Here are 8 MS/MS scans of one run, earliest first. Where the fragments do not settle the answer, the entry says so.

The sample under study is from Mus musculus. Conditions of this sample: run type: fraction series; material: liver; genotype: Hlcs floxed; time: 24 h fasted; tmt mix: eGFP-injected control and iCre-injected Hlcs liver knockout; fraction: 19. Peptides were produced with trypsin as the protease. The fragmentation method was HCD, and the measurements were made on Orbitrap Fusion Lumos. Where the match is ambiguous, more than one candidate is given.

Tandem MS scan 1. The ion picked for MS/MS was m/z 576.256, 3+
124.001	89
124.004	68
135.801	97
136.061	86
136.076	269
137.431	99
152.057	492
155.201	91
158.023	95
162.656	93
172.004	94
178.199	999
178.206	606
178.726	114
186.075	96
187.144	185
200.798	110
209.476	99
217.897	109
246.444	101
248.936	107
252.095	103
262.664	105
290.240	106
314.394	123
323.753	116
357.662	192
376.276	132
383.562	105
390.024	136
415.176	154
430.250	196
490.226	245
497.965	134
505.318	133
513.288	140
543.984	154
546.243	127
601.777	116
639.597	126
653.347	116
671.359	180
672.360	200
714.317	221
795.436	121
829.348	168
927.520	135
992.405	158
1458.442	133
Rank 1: unassigned

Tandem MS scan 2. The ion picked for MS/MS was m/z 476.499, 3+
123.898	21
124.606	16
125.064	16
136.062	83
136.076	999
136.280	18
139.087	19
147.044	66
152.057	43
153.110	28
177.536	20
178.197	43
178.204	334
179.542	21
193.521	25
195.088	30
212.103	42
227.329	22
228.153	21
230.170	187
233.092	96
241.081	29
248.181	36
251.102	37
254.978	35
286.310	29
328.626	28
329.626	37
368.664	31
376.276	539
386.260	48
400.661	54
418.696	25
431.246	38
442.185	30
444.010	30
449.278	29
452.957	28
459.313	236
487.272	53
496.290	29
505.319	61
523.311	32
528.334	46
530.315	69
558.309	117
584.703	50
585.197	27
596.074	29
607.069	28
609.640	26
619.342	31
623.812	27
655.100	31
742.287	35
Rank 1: no confident match

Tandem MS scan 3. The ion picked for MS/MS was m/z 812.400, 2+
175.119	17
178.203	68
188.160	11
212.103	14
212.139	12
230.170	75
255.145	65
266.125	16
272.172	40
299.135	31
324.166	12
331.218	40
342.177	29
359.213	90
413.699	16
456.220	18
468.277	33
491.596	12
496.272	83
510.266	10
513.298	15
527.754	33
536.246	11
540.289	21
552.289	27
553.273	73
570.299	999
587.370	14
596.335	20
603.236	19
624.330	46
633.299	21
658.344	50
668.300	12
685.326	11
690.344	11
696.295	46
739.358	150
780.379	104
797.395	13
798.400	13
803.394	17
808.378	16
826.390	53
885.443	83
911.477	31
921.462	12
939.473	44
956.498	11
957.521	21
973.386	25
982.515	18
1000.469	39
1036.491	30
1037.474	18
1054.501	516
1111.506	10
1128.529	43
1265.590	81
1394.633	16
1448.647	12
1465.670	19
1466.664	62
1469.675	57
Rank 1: [TMT6plex]-EHQDSLDPNSPR (prob. 99%)
Molecular formula: C64[13C]4H107N20[15N]O25 | Bond coverage: 10 of 11 | Source protein: Cytochrome P450 2F2 (Cyp2f2, P33267)
Interpreted peaks:
175.119,y(1)
212.103,int PN
230.170,whole tag
255.145,y(2)-NH3
266.125,int HQ
272.172,y(2)
299.135,int PNS
331.218,a(1)
342.177,y(3)-NH3
359.213,b(1)
456.220,y(4)-NH3
468.277,a(2)
496.272,b(2)
527.754,b(7) 2+
552.289,y(5)-H2O
553.273,y(5)-NH3
570.299,y(5)
596.335,a(3)
624.330,b(3)
633.299,b(9) 2+
668.300,y(6)-NH3
685.326,y(6)
739.358,b(4)
803.394,prec-H2O 2+
808.378,b(5)-H2O
826.390,b(5)
885.443,y(8)
911.477,a(6)
921.462,b(6)-H2O
939.473,b(6)
1000.469,y(9)
1036.491,b(7)-H2O
1037.474,b(7)-NH3
1054.501,b(7)
1111.506,y(10)-NH3
1128.529,y(10)
1265.590,b(9)

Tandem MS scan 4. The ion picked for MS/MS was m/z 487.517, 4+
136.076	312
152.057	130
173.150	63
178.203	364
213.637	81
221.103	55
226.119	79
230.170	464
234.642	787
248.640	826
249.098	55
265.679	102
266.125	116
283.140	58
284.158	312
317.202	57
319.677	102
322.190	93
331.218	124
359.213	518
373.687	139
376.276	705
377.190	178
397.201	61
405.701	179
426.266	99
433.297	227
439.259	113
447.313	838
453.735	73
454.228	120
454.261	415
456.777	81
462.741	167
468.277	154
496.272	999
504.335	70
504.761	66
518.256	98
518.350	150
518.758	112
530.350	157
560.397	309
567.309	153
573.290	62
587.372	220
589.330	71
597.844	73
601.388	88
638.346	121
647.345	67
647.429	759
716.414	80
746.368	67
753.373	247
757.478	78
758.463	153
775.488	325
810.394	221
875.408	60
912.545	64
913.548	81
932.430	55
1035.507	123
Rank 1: [TMT6plex]-EHAADGPQHQSLAK[TMT6plex] (prob. 99%)
Molecular formula: C78[13C]8H137N23[15N]2O26 | Bond coverage: 13 of 13 | Source protein: A-kinase anchor protein 12 (Akap12, Q9WTQ5)
Interpreted peaks:
226.119,int PQ
230.170,whole tag
248.640,b(2) 2+
266.125,int QH
283.140,int GPQ
284.158,b(3) 2+
319.677,b(4) 2+
331.218,a(1)
359.213,b(1)
376.276,y(1)
377.190,b(5) 2+
405.701,b(6) 2+
447.313,y(2)
454.228,b(7) 2+
456.777,y(6) 2+
468.277,a(2)
496.272,b(2)
518.256,b(8) 2+
518.758,b(8) 2+ M+1
560.397,y(3)
567.309,b(3)
589.330,y(9)-NH3 2+
597.844,y(9) 2+
638.346,b(4)
647.429,y(4)
753.373,b(5)
757.478,y(5)-H2O
758.463,y(5)-NH3
775.488,y(5)
810.394,b(6)
912.545,y(6)
1035.507,b(8)
Likely co-fragmented peptide: [TMT6plex]-SHYEEGPGK[TMT6plex], charge 3, m/z 487.93; its peaks: y(2) 433.297, b(2) 454.261, y(3) 530.350, y(4) 587.372, y(5) 716.414, b(4) 746.368, b(5) 875.408, b(6) 932.430

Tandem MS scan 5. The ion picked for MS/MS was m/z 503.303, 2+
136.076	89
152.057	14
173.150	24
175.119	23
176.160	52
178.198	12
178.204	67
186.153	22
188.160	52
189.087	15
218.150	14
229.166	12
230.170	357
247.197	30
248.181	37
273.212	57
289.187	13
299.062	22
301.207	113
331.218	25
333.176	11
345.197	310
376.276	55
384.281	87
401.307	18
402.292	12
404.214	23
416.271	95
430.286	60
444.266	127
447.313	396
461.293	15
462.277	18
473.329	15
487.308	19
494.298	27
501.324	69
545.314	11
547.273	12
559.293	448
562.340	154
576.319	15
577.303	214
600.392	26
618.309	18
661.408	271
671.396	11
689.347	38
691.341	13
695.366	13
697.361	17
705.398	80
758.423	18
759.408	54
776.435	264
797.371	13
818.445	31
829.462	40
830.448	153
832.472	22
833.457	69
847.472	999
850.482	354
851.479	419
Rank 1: no reliable match

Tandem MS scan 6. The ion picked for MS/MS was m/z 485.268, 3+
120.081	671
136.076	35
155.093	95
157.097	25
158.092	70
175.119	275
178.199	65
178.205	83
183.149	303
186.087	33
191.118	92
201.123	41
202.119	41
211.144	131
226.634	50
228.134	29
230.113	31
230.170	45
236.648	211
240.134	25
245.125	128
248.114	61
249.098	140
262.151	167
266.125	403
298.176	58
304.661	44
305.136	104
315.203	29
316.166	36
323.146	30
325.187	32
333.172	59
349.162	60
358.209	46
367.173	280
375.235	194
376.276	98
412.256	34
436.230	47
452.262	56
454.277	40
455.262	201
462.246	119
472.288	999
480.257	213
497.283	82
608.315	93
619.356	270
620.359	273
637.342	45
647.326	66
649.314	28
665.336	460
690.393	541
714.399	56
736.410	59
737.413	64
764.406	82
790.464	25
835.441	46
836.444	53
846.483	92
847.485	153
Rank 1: no confident match

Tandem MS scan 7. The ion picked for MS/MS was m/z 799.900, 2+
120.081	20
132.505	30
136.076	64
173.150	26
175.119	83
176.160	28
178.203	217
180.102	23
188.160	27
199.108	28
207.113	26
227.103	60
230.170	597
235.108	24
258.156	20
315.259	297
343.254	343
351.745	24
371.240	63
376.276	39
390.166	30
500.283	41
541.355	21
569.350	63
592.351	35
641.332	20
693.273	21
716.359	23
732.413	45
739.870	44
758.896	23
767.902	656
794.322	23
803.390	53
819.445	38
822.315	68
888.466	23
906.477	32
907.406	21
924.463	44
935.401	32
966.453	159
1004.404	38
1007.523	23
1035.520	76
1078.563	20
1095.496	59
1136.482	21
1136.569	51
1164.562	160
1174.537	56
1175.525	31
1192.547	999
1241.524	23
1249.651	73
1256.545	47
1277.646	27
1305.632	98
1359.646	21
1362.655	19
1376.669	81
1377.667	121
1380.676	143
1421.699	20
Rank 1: [TMT6plex]-LPEYSSEEIM[Oxidation]R (prob. 99%)
Molecular formula: C66[13C]4H112N15[15N]O24S | Bond coverage: 9 of 10 | Source protein: E3 ubiquitin-protein ligase HECTD1 (Hectd1, Q69ZR2)
Interpreted peaks:
136.076,imm Y
175.119,y(1)
230.170,whole tag
258.156,y(2)-CH4SO
315.259,a(1)
343.254,b(1)
371.240,y(3)-CH4SO
390.166,int PEY
500.283,y(4)-CH4SO
541.355,a(3)
569.350,b(3)
693.273,int PEYSSE
716.359,y(6)-CH4SO
732.413,b(4)
767.902,prec-CH4SO 2+
803.390,y(7)-CH4SO
819.445,b(5)
888.466,b(6)-H2O
906.477,b(6)
966.453,y(8)-CH4SO
1007.523,a(7)
1035.520,b(7)
1095.496,y(9)-CH4SO
1136.569,a(8)
1164.562,b(8)
1192.547,y(10)-CH4SO
1249.651,a(9)
1256.545,y(10)
1277.646,b(9)

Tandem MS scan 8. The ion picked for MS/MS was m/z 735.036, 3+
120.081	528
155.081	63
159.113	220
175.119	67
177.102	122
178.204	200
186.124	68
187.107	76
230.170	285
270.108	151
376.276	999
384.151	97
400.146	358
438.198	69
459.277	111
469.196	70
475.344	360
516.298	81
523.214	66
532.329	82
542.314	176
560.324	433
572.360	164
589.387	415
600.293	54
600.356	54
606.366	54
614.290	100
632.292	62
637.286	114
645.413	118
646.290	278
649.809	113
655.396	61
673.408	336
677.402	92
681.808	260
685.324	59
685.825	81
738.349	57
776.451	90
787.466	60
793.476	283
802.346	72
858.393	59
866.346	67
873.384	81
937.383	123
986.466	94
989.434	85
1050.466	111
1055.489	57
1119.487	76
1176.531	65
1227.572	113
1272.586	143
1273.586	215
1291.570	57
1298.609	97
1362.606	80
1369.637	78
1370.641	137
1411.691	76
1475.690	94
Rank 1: [TMT6plex]-GATTLPPPSVMM[Oxidation]EEVNER (prob. 35%); or [TMT6plex]-GATTLPPPSVM[Oxidation]MEEVNER (prob. 25%); or other (prob. 40%)
Interpreted peaks, taking the likeliest candidate:
175.119,y(1)
230.170,whole tag
459.277,b(3)
532.329,a(4)
542.314,b(4)-H2O
560.324,b(4)
645.413,a(5)
655.396,b(5)-H2O
673.408,b(5)
858.393,y(7)-CH4SO
989.434,y(8)-CH4SO
1272.586,y(11)-CH4SO
1273.586,y(11)-CH4SO M+1
1369.637,y(12)-CH4SO